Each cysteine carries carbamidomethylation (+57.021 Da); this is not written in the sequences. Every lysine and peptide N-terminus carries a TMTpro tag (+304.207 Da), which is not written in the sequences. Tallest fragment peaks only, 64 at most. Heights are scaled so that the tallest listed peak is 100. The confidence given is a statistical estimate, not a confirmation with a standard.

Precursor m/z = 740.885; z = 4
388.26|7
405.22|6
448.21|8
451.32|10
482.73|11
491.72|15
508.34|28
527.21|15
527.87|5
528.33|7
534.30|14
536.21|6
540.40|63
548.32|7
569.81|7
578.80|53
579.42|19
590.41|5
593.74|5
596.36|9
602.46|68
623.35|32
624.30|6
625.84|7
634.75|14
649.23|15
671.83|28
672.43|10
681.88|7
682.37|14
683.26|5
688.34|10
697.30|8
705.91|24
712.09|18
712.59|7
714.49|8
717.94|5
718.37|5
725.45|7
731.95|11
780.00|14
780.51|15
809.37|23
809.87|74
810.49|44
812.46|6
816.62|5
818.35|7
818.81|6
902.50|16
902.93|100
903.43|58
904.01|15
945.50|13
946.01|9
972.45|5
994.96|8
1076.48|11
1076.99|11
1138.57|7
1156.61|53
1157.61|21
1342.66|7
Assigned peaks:
m/z 902.93: b11²⁺
m/z 809.87: b10²⁺
m/z 1156.61: y7
m/z 578.80: y7²⁺
m/z 623.35: y3
m/z 508.34: y2
m/z 671.83: y8²⁺
m/z 809.37: y4
m/z 1157.61: y7 iso1
m/z 945.50: y10²⁺
m/z 1076.48: b14²⁺
m/z 451.32: y1
m/z 994.96: b13²⁺
m/z 725.45: b4
m/z 1342.66: y8
m/z 1138.57: y7-H2O
m/z 405.22: y4²⁺
m/z 812.46: b5
m/z 624.30: y3 iso1
m/z 593.74: b9²⁺
Best match: YDAASTSADKWPSYWDGK
ID confidence: near certain, 99%
Other contenders: nothing close
Monoisotopic mass: 2959.5174 Da
Bond coverage: 11 of 17
Source protein: Cytochrome (KY5_7053c, A0A291QK38)
Organism: Streptomyces formicae
Precursor neutral mass: 2959.511 Da

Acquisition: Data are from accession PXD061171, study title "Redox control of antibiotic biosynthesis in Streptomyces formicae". The sample was sourced from Streptomyces formicae. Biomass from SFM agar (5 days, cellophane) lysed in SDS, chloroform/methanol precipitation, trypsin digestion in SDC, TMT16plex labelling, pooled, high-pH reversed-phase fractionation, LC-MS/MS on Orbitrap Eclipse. Conditions of this sample: material: whole-cell biomass; medium: SFM agar; time: 5 days growth. Digestion of the proteins employed trypsin. MS instrument: Orbitrap Eclipse | fragmentation: CID. MS2 resolution: low (0.5 m/z tolerance).